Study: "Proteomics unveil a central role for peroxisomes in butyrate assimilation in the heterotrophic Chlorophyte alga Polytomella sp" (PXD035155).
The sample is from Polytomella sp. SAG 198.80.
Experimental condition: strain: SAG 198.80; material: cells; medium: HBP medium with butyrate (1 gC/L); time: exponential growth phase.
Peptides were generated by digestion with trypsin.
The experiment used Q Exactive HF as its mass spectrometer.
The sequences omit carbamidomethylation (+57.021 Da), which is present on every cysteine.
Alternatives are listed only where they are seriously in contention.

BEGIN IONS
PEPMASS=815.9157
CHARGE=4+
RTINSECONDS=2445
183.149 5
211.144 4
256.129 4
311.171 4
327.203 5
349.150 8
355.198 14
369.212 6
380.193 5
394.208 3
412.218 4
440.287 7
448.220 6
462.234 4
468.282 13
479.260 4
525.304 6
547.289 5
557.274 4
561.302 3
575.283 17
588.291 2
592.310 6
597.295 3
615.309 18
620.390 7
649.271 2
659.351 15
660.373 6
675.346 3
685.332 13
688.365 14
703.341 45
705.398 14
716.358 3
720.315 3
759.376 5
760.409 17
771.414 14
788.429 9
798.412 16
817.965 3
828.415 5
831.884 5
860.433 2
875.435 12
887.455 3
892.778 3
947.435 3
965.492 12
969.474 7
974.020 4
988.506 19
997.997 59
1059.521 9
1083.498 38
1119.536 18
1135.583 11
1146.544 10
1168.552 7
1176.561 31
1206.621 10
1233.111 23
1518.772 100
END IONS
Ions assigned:
y6	760.409
y7 +D	875.435
y8 +L	988.506
y9 +F	1135.583
y10 +A	1206.621
y13 +PSQ	1518.772
y14(2+) +H	828.415
y17(2+) +PGQ	969.474
y18(2+) +G	997.997
y21(2+) +AGD	1119.536
y22(2+) +N	1176.561
y23(2+) +L	1233.111
b4-H2O	311.171
internal PI-CO	183.149
internal PI	211.144
internal ASVP	355.198
Ranking:
* AASVASVPILNAGDGPGQHPSQAFLDAYTIHR 0.90
PTMs: none
Calculated monoisotopic mass: 3259.6374 Da
Precursor error: -1.1 ppm
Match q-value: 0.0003
From protein: aspartate carbamoyltransferase (PPAR00522_LOCUS6711, A0A7S0YB25)
Residues: 165-196
Precursor neutral mass: 3259.634 Da
Residues the ladder does not order: A1-I9, A12-D14, P16-Q18, P20-Q22, A27-R32